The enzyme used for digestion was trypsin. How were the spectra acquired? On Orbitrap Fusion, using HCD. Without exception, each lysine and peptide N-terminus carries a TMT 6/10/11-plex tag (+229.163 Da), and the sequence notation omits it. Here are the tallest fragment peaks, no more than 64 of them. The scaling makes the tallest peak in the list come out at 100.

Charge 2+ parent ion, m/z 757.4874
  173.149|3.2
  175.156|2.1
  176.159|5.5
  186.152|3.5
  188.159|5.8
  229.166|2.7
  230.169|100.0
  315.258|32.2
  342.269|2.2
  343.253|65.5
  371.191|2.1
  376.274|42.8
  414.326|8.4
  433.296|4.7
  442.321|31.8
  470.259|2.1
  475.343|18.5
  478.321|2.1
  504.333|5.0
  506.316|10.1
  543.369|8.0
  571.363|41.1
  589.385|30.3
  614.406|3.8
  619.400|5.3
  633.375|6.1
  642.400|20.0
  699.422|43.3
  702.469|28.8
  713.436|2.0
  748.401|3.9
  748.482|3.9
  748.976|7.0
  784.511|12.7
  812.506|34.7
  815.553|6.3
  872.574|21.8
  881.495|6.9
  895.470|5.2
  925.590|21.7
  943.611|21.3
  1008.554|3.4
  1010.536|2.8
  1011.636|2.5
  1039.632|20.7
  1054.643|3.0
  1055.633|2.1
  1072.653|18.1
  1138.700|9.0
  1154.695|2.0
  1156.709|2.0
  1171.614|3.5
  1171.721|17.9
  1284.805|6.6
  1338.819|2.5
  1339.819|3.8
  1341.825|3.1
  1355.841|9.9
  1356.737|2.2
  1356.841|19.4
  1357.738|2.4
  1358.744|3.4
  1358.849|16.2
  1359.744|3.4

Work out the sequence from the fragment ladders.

The neutral mass is 1512.960 Da for the 2+ precursor at m/z 757.4874.

y series from the C-terminal end, starting value H2O + H+ (19.018):
y1 376.274: +357.256 = K(+229.16)
y2 475.343: +99.069 = V
y3 589.385: +114.042 = N
y4 702.469: +113.084 = L/I
y5 815.553: +113.084 = L/I
y6 872.574: +57.021 = G
y7 943.611: +71.037 = A
y8 1072.653: +129.042 = E
y9 1171.721: +99.068 = V
MH+ - last y ion: 342.25 = L/I with the terminal +229.16

b series (read from the N-terminus; start 1.007, a proton):
b1 343.253: +342.246 = L/I with the terminal +229.16
b2 442.321: +99.068 = V
b3 571.363: +129.042 = E
b4 642.400: +71.037 = A
b5 699.422: +57.022 = G
b6 812.506: +113.084 = L/I
b7 925.590: +113.084 = L/I
b8 1039.632: +114.042 = N
b9 1138.700: +99.068 = V
The gap from the last b ion to the whole peptide (MH+, less water) is 357.26, which corresponds to K(+229.16)

The peptide comes out as LVEAGILNVK, calculated mass 1512.965 Da. The steps do not tell L from I, so the letters chosen there are not shown by the ladders.

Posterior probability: 0.99
Marked peaks: 230.169: intact tag, 315.258: a1, 343.253: b1, 371.191: internal EAGI, 376.274: y1, 414.326: a2, 442.321: b2, 475.343: y2, 543.369: a3, 571.363: b3, 589.385: y3, 614.406: a4, 642.400: b4, 699.422: b5, 702.469: y4, 748.482: precursor-H2O^2, 748.976: precursor-NH3^2, 784.511: a6, 812.506: b6, 815.553: y5, 872.574: y6, 925.590: b7, 943.611: y7, 1011.636: a8, 1039.632: b8, 1054.643: y8-H2O, 1055.633: y8-NH3, 1072.653: y8, 1138.700: b9, 1154.695: y9-NH3, 1171.721: y9